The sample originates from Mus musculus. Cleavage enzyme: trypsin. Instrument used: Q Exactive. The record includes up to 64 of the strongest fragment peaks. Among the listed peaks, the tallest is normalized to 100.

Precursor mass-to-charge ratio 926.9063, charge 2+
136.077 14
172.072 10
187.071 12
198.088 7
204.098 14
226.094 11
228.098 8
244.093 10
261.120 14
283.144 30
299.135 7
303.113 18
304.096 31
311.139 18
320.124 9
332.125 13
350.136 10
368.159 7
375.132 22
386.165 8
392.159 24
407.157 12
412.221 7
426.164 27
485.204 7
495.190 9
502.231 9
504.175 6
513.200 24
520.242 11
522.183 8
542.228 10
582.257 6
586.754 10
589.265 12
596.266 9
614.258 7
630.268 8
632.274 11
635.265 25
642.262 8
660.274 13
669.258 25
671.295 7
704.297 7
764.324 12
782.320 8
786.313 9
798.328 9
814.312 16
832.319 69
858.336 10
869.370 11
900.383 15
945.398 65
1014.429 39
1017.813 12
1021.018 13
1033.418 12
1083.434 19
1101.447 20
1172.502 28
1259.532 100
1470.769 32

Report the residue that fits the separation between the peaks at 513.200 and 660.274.
With a residue mass of 147.068, phenylalanine (F) matches the gap of 147.074.

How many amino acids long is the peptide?
18 amino acid residues.

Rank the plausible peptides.
YFDSFGDLSSASAIMGNA (99%)

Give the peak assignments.
136.08 -> immonium Y | 172.07 -> int(GN) | 187.07 -> y2-NH3 | 204.10 -> y2 | 244.09 -> y3-NH3 | 261.12 -> y3 | 283.14 -> a2 | 303.11 -> int(MGN) | 311.14 -> b2 | 320.12 -> int(FGD) | 332.13 -> int(FDS-H2O) | 350.14 -> int(FDS) | 375.13 -> y4-NH3 | 392.16 -> y4 | 407.16 -> int(DSFG) | 426.16 -> b3 | 485.20 -> a4 | 495.19 -> b4-H2O | 513.20 -> b4 | 632.27 -> a5 | 642.26 -> b5-H2O | 660.27 -> b5 | 814.31 -> b7-H2O | 832.32 -> b7 | 945.40 -> b8 | 1014.43 -> b9-H2O | 1101.45 -> b10-H2O | 1172.50 -> b11-H2O | 1259.53 -> b12-H2O

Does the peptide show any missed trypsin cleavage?
It has none.

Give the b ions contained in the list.
b2, b3, b4, b5, b7 and b8.